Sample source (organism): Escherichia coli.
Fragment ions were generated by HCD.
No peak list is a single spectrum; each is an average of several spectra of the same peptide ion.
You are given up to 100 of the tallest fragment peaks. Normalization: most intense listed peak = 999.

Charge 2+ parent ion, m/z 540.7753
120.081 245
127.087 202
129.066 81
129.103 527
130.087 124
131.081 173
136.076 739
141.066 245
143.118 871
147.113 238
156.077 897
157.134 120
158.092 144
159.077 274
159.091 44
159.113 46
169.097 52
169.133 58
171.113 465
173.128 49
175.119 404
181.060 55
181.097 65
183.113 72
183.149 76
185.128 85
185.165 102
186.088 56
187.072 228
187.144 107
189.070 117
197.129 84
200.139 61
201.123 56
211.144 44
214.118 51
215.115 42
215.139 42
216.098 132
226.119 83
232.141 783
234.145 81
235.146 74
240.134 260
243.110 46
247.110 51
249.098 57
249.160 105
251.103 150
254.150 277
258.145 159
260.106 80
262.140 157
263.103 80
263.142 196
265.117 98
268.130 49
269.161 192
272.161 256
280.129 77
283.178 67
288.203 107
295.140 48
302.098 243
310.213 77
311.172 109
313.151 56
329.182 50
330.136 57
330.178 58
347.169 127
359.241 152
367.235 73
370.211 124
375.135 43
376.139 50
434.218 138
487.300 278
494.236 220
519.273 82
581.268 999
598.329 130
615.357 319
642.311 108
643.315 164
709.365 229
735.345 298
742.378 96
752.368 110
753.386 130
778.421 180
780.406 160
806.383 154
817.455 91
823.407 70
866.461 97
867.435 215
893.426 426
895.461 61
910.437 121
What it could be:
1. GLS(+43.01)AKSFDGR 99%
Modified residues: carbamylation on S3
Chemical formula: C45H73N15O16
Calculated monoisotopic mass: 1079.5360 Da
Backbone bonds with an ion: 8 of 9
Protein match: Large ribosomal subunit protein uL5 (rplE, P62399)
Position in protein: 116-125
Species: Escherichia coli
Order not shown by the fragments: G1-L2
What each peak is: y1 175.119; y2 232.141; y3 347.169; y4 494.236; y5 581.268; y6 709.365; y7 780.406; y8 910.437; b2 171.113; y1-NH3 158.092; y2-NH3 215.115; a2 143.118; internal-S(+43.01)AK 330.178; imm F 120.081